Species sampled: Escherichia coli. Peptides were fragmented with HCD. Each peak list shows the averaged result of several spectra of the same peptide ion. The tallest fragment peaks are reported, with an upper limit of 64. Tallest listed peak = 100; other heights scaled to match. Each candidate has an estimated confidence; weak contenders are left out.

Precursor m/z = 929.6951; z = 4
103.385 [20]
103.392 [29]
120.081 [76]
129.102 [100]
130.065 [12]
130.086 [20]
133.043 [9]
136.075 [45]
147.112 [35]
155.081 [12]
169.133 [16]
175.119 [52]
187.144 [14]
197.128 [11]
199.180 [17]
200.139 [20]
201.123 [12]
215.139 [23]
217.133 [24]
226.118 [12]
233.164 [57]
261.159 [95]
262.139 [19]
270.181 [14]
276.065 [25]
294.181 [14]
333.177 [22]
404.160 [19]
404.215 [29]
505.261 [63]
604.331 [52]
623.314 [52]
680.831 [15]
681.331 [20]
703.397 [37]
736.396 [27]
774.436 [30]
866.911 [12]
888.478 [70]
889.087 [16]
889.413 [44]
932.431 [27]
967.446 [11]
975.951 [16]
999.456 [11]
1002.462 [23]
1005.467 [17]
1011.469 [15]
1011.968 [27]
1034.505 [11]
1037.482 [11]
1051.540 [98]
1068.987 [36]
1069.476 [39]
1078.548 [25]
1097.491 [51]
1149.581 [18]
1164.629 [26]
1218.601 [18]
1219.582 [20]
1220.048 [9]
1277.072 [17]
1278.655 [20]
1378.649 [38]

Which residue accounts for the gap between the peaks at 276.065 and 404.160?
Difference 128.095, in line with lysine (K) (residue mass 128.095).

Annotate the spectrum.
mz,ion
120.081,Imm-F
129.102,y1-H2O
130.086,y1-NH3
133.043,a1
136.075,Imm-Y
147.112,y1
155.081,int GP
169.133,int PV-CO
197.128,int PV
201.123,int VT
262.139,y2
270.181,int AVV
276.065,b2
333.177,y3
404.160,b3
404.215,y4
505.261,y5
604.331,y6
680.831,b12 2+
681.331,b6-H2O
703.397,y7
774.436,y8
866.911,b16 2+
888.478,y9
889.087,b25 3+
889.413,b25 3+ iso1
932.431,b17 2+
967.446,b18-NH3 2+
975.951,b18 2+
1011.469,b19 2+
1011.968,b19 2+ iso1
1034.505,y10-NH3
1051.540,y10
1068.987,b20 2+
1069.476,b20 2+ iso1
1097.491,b21 2+
1164.629,y11
1278.655,y12

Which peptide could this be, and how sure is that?
C(cam)DKPVVM(ox)VGAMRPSTSMSADGPFNLYNAVVTAADK
Estimated probability: 0.90
Could also be: C(cam)DKPVVMVGAM(ox)RPSTSMSADGPFNLYNAVVTAADK - 0.05
The peaks do not settle the modification site.

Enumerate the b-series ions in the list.
b2, b3, b12, b16, b17, b18, b19, b20, b21 and b25.

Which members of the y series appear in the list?
y1, y2, y3, y4, y5, y6, y7, y8, y9, y10, y11 and y12.

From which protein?
L-asparaginase 2 (ansB, P00805), residues 127 to 161.